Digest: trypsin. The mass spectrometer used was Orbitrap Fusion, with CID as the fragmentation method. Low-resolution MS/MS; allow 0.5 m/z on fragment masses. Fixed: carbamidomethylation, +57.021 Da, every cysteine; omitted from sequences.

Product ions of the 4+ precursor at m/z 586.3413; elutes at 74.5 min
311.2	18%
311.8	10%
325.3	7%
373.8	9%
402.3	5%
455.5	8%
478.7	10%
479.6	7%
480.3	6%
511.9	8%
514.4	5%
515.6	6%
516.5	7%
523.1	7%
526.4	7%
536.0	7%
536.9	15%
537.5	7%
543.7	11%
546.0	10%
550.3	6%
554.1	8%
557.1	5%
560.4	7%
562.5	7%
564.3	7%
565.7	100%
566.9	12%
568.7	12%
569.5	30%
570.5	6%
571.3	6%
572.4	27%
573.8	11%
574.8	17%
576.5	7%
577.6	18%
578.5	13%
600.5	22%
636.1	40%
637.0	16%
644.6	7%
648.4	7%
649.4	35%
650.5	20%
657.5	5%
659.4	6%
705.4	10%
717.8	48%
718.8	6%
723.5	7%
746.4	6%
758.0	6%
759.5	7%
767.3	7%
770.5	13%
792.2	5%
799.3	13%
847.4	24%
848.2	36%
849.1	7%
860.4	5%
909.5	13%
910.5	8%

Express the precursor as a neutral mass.
Mass (neutral) 2341.336 Da, computed as (m/z − 1.00728) × 4.

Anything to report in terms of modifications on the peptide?
None.

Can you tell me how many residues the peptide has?
It contains 21 residues.

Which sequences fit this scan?
DLVHAIPYYAIQAGLLTVEKK
Reliability: 99%

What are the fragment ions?
373.8 [b7^2]; 536.9 [b9^2]; 543.7 [y10^2]; 565.7 [y15^3]; 572.4 [b10^2]; 600.5 [y11^2]; 636.1 [y12^2]; 649.4 [b6]; 717.8 [y13^2]; 746.4 [b7]; 799.3 [y14^2]; 847.4 [y15^2]; 909.5 [b8]; 910.5 [b8 iso1]

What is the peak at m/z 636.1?
Identity of m/z 636.1: y12^2 - the last 12 residues (AIQAGLLTVEKK), charge 2+.

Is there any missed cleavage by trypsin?
Total missed: 1 (after K20).

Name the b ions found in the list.
b6, b7, b8, b9 and b10.